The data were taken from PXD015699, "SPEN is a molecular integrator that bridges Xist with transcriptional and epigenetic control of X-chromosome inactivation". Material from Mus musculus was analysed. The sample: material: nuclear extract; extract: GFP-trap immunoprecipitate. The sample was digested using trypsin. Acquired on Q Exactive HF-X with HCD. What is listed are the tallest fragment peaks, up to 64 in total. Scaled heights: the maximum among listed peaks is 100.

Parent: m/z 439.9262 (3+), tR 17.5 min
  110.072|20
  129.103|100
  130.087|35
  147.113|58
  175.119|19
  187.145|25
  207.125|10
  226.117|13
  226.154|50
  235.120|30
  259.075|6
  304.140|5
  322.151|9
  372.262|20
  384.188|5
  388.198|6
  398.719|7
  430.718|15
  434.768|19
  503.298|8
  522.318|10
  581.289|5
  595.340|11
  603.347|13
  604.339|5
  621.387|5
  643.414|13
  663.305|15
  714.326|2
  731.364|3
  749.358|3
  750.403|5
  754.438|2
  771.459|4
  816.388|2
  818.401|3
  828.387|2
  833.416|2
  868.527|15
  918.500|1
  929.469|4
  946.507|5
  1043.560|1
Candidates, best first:
- KSPHPQSALPKK 0.99
PTMs: none; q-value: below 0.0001; From protein: Myb-binding protein 1A (Mybbp1a, Q7TPV4); Protein positions: 1302-1313; Taxon: Mus musculus; Stretches of unproven order: S2-P3, P5-Q6, S7-L9
Ion assignments:
  110.072|20 <imm. H>
  129.103|100 <y1-H2O>
  130.087|35 <y1-NH3>
  147.113|58 <y1>
  175.119|19 <unknown>
  187.145|25 <unknown>
  207.125|10 <unknown>
  226.117|13 <unknown>
  226.154|50 <unknown>
  235.120|30 <unknown>
  259.075|6 <unknown>
  304.140|5 <internal-SPH-H2O>
  322.151|9 <internal-SPH>
  372.262|20 <y3>
  384.188|5 <internal-PQSA>
  388.198|6 <unknown>
  398.719|7 <unknown>
  430.718|15 <unknown>
  434.768|19 <y8^2>
  503.298|8 <y9^2>
  522.318|10 <unknown>
  581.289|5 <unknown>
  595.340|11 <y11^2>
  603.347|13 <unknown>
  604.339|5 <unknown>
  621.387|5 <unknown>
  643.414|13 <y6>
  663.305|15 <unknown>
  714.326|2 <unknown>
  731.364|3 <unknown>
  749.358|3 <unknown>
  750.403|5 <unknown>
  754.438|2 <y7-NH3>
  771.459|4 <unknown>
  816.388|2 <unknown>
  818.401|3 <unknown>
  828.387|2 <unknown>
  833.416|2 <unknown>
  868.527|15 <y8>
  918.500|1 <unknown>
  929.469|4 <unknown>
  946.507|5 <b9>
  1043.560|1 <b10>